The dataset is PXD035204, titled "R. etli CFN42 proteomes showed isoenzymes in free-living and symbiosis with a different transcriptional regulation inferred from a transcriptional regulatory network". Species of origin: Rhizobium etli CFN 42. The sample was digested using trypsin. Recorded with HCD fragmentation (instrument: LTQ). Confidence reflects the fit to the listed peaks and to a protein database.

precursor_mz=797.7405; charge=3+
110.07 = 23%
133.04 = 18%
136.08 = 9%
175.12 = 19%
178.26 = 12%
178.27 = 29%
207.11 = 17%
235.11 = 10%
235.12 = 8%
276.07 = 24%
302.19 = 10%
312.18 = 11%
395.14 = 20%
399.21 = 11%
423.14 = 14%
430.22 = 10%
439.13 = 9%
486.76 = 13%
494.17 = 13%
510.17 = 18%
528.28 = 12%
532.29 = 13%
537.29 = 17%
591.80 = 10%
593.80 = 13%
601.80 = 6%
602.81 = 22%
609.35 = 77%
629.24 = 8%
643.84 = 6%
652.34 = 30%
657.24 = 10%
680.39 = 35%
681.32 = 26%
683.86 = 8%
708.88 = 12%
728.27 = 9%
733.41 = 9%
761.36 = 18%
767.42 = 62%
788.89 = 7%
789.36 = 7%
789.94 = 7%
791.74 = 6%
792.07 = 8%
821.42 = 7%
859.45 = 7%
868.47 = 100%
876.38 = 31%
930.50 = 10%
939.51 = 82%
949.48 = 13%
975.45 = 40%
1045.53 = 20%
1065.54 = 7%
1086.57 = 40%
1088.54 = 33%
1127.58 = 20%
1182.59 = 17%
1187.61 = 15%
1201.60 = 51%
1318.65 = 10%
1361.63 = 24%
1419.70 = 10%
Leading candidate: HPARPYHLTMVIVDNDAAGSAR - very high
Chemical formula: C103H163N33O31S
Theoretical neutral mass: 2390.1913 Da
Precursor error: +3.5 ppm
Share of listed intensity explained: 31%
Backbone bonds with an ion: 12 of 21
Protein's organism: Rhizobium etli
Order not shown by the fragments: A3-H7, N15-D16, A17-A21
Fragment annotation:
  975.45 y10
  1088.54 y11
  876.38 y9
  652.34 b11(2+)
  110.07 imm. H
  602.81 b10(2+)
  1127.58 y21(2+)
  175.12 y1
  761.36 y8
  537.29 b9(2+)
  1187.61 y12
  593.80 b10-H2O(2+)
  486.76 b8(2+)
  532.29 y6
  528.28 b9-H2O(2+)
  708.88 b12(2+)
  1419.70 y14
  430.22 b7(2+)
  1318.65 y13
  136.08 imm. Y
  235.12 b2
  792.07 precursor-NH3(3+)
  791.74 precursor-H2O(3+)
Another precursor seems to contribute: AYC(cam)DFATSAPLSHR (2+), giving b2 235.11, y2 312.18, b3 395.14, y3 399.21, b4 510.17, y5 609.35, b5 657.24, y6 680.39, b6 728.27, y7 767.42, y8 868.47, y9 939.51, y10 1086.57, y11 1201.60, y12 1361.63